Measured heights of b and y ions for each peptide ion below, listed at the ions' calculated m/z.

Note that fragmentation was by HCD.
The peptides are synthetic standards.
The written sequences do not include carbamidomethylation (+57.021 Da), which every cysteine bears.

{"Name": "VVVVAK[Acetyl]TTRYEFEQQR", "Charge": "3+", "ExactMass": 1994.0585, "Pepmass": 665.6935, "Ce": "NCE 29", "masses": [999.453,948.502,898.968,849.434,836.390,799.900,764.381,707.347,679.328,628.805,578.281,560.279,431.236,397.281,298.213,199.144,175.119], "heights": [2,7,100,57,1,51,13,4,9,3,2,2,3,1,12,40,2], "assignment": ["y(7)","y(15)²⁺","y(14)²⁺","y(13)²⁺","y(6)","y(12)²⁺","y(11)²⁺","y(5)","y(10)²⁺","y(9)²⁺","y(8)²⁺","y(4)","y(3)","b(4)","b(3)","b(2)","y(1)"]}

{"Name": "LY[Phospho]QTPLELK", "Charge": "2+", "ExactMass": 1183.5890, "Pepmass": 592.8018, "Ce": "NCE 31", "masses": [1071.512,925.407,828.483,796.364,700.424,683.280,599.376,586.227,502.324,485.180,389.239,357.121,300.192,260.197,147.113], "heights": [49,7,38,3,50,2,100,26,5,35,14,90,1,41,24], "assignment": ["y(8)","b(7)","y(7)","b(6)","y(6)","b(5)","y(5)","b(4)","y(4)","b(3)","y(3)","b(2)","y(5)²⁺","y(2)","y(1)"]}

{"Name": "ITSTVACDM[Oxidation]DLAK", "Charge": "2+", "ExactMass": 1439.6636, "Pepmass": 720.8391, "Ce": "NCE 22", "masses": [1327.587,1294.565,1226.539,1223.528,1139.507,1110.444,1038.459,939.391,868.354,848.382,733.355,708.323,664.297,613.773,593.296,573.324,570.257,519.733,502.287,470.199,446.261,403.219,331.234,302.171,218.150,215.139,147.113], "heights": [3,3,31,3,11,1,21,100,33,1,1,10,13,28,4,4,3,5,17,1,1,6,2,1,7,23,6], "assignment": ["y(12)","b(12)","y(11)","b(11)","y(10)","b(10)","y(9)","y(8)","y(7)","b(8)","b(7)","y(6)","y(12)²⁺","y(11)²⁺","y(5)","b(6)","y(10)²⁺","y(9)²⁺","b(5)","y(8)²⁺","y(4)","b(4)","y(3)","b(3)","y(2)","b(2)","y(1)"]}

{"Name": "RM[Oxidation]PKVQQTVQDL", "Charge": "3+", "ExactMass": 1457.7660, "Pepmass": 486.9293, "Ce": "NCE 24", "masses": [664.343,606.830,542.800,493.266,304.144,247.129,132.102], "heights": [100,44,44,17,6,50,33], "assignment": ["b(11)²⁺","b(10)²⁺","b(9)²⁺","b(8)²⁺","b(2)","y(2)","y(1)"]}

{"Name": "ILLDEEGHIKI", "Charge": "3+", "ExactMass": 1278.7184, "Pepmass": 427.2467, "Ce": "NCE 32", "masses": [1053.557,940.473,907.452,825.446,696.404,583.824,567.361,527.282,510.340,470.740,413.227,373.281,284.184,260.197,255.674,227.175,132.102], "heights": [13,100,3,39,29,2,30,21,12,17,3,14,2,35,2,45,13], "assignment": ["y(9)","y(8)","b(8)","y(7)","y(6)","y(10)²⁺","y(5)","y(9)²⁺","y(4)","y(8)²⁺","y(7)²⁺","y(3)","y(5)²⁺","y(2)","y(4)²⁺","b(2)","y(1)"]}

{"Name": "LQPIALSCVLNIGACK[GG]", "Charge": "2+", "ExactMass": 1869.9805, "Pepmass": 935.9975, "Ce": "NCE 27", "masses": [1629.845,1419.708,1348.671,1322.750,1235.587,1209.666,1148.555,988.524,982.539,889.456,879.456,815.426,776.372,662.329,636.408,549.245,523.324,492.223,452.287,421.186,339.203,261.156,242.150], "heights": [37,19,23,8,33,9,10,6,7,20,12,100,32,18,11,47,8,11,9,24,10,19,36], "assignment": ["y(14)","y(12)","y(11)","b(12)","y(10)","b(11)","y(9)","y(8)","b(9)","y(7)","y(15)²⁺","y(14)²⁺","y(6)","y(5)","b(6)","y(4)","b(5)","y(3)","b(4)","y(2)","b(3)","y(1)","b(2)"]}

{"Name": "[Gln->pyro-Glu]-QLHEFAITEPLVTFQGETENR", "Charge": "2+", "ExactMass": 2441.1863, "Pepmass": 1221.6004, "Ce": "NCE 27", "masses": [1804.908,1733.870,1620.786,1519.739,1390.696,1180.559,1109.542,1081.491,1052.505,980.443,976.492,962.478,923.462,833.375,822.414,709.330,705.316,638.293,519.252,491.225,362.182,289.162,175.119], "heights": [8,15,54,21,96,26,14,32,40,14,9,12,12,12,59,100,17,51,13,54,25,9,28], "assignment": ["y(16)","y(15)","y(14)","y(13)","y(12)","y(10)","y(19)²⁺","y(9)","b(9)","y(8)","y(17)²⁺","b(17)²⁺","b(8)","y(7)","b(7)","b(6)","y(6)","b(5)","y(4)","b(4)","b(3)","y(2)","y(1)"]}

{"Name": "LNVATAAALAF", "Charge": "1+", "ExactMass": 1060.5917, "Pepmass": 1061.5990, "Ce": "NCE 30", "masses": [948.515,825.483,712.399,641.362,570.325,499.287,398.240,327.203,228.134], "heights": [22,21,100,56,44,42,71,70,45], "assignment": ["y(10)","b(9)","b(8)","b(7)","b(6)","b(5)","b(4)","b(3)","b(2)"]}

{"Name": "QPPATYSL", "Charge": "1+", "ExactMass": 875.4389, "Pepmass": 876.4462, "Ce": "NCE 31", "masses": [748.388,745.352,651.335,483.245,382.197,323.171,226.119,219.134], "heights": [76,24,100,10,8,10,36,36], "assignment": ["y(7)","b(7)","y(6)","y(4)","y(3)","b(3)","b(2)","y(2)"]}

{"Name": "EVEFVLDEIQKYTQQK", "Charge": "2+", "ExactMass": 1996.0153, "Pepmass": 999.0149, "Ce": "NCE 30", "masses": [1493.752,1393.732,1280.648,1165.621,923.495,884.959,832.409,820.438,795.436,746.904,697.370,667.341,604.298,505.229,504.278,403.230,358.161,275.171,229.118,147.113], "heights": [21,96,61,19,20,48,17,18,19,21,20,28,50,83,22,15,100,14,25,13], "assignment": ["b(12)","y(11)","y(10)","y(9)","y(7)","y(14)²⁺","b(7)","y(13)²⁺","y(6)","y(12)²⁺","y(11)²⁺","y(5)","b(5)","b(4)","y(4)","y(3)","b(3)","y(2)","b(2)","y(1)"]}

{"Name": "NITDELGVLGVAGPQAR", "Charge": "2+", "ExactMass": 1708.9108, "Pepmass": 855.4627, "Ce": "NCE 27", "masses": [1482.791,1464.769,1381.743,1266.716,1182.636,1137.674,1111.599,1024.590,1012.531,967.568,955.509,868.500,842.425,755.416,743.357,698.394,686.336,599.326,573.251,528.289,471.267,444.209,329.182,246.156,228.134,175.119], "heights": [19,2,12,6,4,20,5,73,7,17,11,77,24,100,12,16,14,48,20,51,15,5,6,3,16,4], "assignment": ["y(15)","b(15)","y(14)","y(13)","b(12)","y(12)","b(11)","y(11)","b(10)","y(10)","b(9)","y(9)","b(8)","y(8)","b(7)","y(7)","b(6)","y(6)","b(5)","y(5)","y(4)","b(4)","b(3)","y(2)","b(2)","y(1)"]}

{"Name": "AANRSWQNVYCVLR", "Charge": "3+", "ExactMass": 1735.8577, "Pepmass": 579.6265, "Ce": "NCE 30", "masses": [1051.535,1027.507,928.438,923.477,833.418,814.395,809.434,797.899,710.365,686.337,547.302,514.257,500.258,464.723,413.226,407.701,387.271,355.686,343.672,288.203,274.155,175.119,143.081], "heights": [2,7,25,25,4,14,15,16,100,15,45,9,11,18,4,9,10,7,4,5,2,7,7], "assignment": ["y(8)","b(9)","b(8)","y(7)","y(13)²⁺","b(7)","y(6)","y(12)²⁺","y(5)","b(6)","y(4)","b(9)²⁺","b(5)","b(8)²⁺","b(4)","b(7)²⁺","y(3)","y(5)²⁺","b(6)²⁺","y(2)","y(4)²⁺","y(1)","b(2)"]}

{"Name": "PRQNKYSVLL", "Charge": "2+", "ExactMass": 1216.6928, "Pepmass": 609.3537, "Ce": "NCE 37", "masses": [973.521,874.453,787.421,624.358,496.263,487.264,437.730,394.214,245.186,132.102], "heights": [32,31,26,58,38,48,100,29,53,57], "assignment": ["b(8)","b(7)","b(6)","b(5)","b(4)","b(8)²⁺","b(7)²⁺","b(6)²⁺","y(2)","y(1)"]}

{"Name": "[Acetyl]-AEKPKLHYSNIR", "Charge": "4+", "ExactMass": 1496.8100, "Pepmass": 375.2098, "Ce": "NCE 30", "masses": [902.484,789.400,652.341,628.367,564.320,515.793,489.278,462.261,451.746,423.745,419.247,402.246,395.204,376.549,326.674,288.203,175.119], "heights": [25,30,57,3,100,18,62,6,15,15,8,19,28,7,3,15,30], "assignment": ["y(7)","y(6)","y(5)","y(10)²⁺","y(9)²⁺","y(8)²⁺","y(4)","y(11)³⁺","y(7)²⁺","b(7)²⁺","y(10)³⁺","y(3)","y(6)²⁺","y(9)³⁺","y(5)²⁺","y(2)","y(1)"]}